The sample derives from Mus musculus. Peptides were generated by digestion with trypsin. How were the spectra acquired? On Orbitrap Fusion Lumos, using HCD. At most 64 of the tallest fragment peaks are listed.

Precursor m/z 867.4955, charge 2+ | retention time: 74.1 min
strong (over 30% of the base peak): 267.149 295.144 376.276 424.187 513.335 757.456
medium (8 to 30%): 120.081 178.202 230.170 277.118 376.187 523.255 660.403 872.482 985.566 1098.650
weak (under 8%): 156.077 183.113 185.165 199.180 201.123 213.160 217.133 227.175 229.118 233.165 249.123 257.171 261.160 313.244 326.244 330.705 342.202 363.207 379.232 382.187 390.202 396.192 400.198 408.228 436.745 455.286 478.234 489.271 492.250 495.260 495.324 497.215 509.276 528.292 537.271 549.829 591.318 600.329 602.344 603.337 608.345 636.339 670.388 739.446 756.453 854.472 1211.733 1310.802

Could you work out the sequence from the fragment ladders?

The uncharged mass of the precursor at m/z 867.4955 (2+) is 1732.976 Da.

From a start of water plus a proton (19.018), the y ions read from the C-terminal end:
y1 376.276: +357.258 = K(+229.16)
y2 513.335: +137.059 = H
y3 660.403: +147.068 = F
y4 757.456: +97.053 = P
y5 872.482: +115.026 = D
y6 985.566: +113.084 = L/I
y7 1098.650: +113.084 = L/I
y8 1211.733: +113.083 = L/I
y9 1310.802: +99.069 = V
Last y ion to whole peptide (MH+): 423.18 = a gap, not read here

From the N-terminus, the b series, with one proton (1.007) as its origin:
b2 295.144: +294.137 = maybe F + F
b3 424.187: +129.043 = E
b4 523.255: +99.068 = V
b5 636.339: +113.084 = L/I

Combined: [294.137 Da]EVLLLDPFHK[TMT6plex]. These steps give only the mass of each gap. L is written for L/I.

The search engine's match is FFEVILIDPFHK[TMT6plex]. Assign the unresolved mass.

The gap of 294.137 is FF, calculated 294.137.
Total: 1732.976 Da calculated, 1732.976 Da from the precursor.

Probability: 99%
Fragment annotation: F immonium (120.081) | int(VI-CO) (185.165) | int(IL-CO) (199.180) | int(EV-CO) (201.123) | int(VI) (213.160) | int(IL) (227.175) | int(EV) (229.118) | intact tag (230.170) | int(FE-CO) (249.123) | a2 (267.149) | int(FE) (277.118) | b2 (295.144) | int(VIL) (326.244) | int(EVI) (342.202) | int(FEV) (376.187) | y1 (376.276) | int(PFH) (382.187) | a3 (396.192) | b3 (424.187) | int(EVIL) (455.286) | int(FEVI) (489.271) | a4 (495.260) | y2-H2O (495.324) | int(DPFH) (497.215) | y2 (513.335) | b4 (523.255) | y7++ (549.829) | a5 (608.345) | b5 (636.339) | y3 (660.403) | y4-H2O (739.446) | y4 (757.456) | y5-H2O (854.472) | y5 (872.482) | y6 (985.566) | y7 (1098.650) | y8 (1211.733) | y9 (1310.802)